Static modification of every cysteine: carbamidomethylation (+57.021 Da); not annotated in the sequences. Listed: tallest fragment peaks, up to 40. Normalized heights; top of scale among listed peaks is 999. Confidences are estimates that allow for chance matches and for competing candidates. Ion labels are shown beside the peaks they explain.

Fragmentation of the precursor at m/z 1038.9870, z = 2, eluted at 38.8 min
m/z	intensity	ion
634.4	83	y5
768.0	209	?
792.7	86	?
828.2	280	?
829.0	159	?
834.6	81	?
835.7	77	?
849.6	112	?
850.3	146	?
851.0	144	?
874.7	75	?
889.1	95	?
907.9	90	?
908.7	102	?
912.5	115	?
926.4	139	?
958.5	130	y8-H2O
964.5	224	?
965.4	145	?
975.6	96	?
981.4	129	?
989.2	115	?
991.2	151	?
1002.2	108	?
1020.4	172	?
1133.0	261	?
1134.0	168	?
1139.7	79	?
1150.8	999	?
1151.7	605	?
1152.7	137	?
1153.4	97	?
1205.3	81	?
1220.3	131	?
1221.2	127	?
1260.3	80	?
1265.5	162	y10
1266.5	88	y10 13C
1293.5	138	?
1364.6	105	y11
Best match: AGGSPDEVVCEENVAQIFR (prob. 60%); another sequence or form (prob. 40%)

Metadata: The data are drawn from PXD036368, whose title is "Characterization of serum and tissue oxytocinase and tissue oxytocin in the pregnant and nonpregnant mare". Taxonomy: Equus caballus. Proteolysis was carried out with trypsin. Instrument for these spectra: Orbitrap Fusion. MS2 resolution: low (0.5 m/z tolerance).